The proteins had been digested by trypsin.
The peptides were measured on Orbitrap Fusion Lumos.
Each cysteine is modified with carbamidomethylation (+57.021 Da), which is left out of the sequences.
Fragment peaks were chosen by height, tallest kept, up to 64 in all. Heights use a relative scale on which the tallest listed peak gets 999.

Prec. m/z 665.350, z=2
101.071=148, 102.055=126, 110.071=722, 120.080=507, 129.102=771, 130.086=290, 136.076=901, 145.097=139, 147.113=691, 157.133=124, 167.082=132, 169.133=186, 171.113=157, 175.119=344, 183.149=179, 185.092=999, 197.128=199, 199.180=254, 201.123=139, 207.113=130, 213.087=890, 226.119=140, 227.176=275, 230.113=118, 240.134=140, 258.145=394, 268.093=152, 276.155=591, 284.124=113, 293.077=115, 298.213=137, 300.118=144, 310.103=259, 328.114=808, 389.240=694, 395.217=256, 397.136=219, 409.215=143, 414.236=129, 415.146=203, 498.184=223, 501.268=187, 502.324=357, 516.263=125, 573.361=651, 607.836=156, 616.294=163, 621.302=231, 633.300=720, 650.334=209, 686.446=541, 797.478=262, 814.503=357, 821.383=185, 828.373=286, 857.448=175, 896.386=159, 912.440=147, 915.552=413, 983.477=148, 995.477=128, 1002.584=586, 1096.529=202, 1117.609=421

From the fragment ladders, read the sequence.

With a charge of 2+, the precursor at m/z 665.350 amounts to 1328.685 Da as a neutral molecule.

Beginning at water plus a proton (19.018), read the y ions from the C-terminus:
y1 147.113: +128.095 = K
y2 276.155: +129.042 = E
y3 389.240: +113.085 = L/I
y4 502.324: +113.084 = L/I
y5 573.361: +71.037 = A
y6 686.446: +113.085 = L/I
y7 814.503: +128.057 = Q
y8 915.552: +101.049 = T
y9 1002.584: +87.032 = S
y10 1117.609: +115.025 = D
What is left from the last y ion to MH+: 212.08 = a gap (could be D + P, in either order)

Here is the b series, read from the N-terminus and starting from a proton (1.007):
b2 213.087: +212.080 = a gap (could be D + P, in either order)
b3 328.114: +115.027 = D
b4 415.146: +87.032 = S
b 828.373: +413.227 = an unassigned stretch

From these steps alone: <212.080>DSTQLALLEK. Mass does not tell L from I, so L stands for either.

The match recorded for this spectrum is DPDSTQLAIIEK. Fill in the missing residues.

DP accounts for the 212.080 gap (calc. 212.080).
Its calculated mass is 1328.682 Da, and the precursor gives 1328.685.

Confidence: 0.99
Fragment ions:
- immonium Q, 101.071
- immonium E, 102.055
- y1-18, 129.102
- y1-17, 130.086
- y1, 147.113
- a2, 185.092
- int II-28, 199.180
- b2, 213.087
- int II, 227.176
- int TQ, 230.113
- y2-18, 258.145
- y2, 276.155
- int LAI, 298.213
- a3, 300.118
- b3-18, 310.103
- b3, 328.114
- y3, 389.240
- b4-18, 397.136
- int TQLA, 414.236
- b4, 415.146
- b5-18, 498.184
- y4, 502.324
- y5, 573.361
- y11^2, 607.836
- y6, 686.446
- y7-17, 797.478
- y7, 814.503
- b8, 828.373
- y8, 915.552
- y9, 1002.584
- y10, 1117.609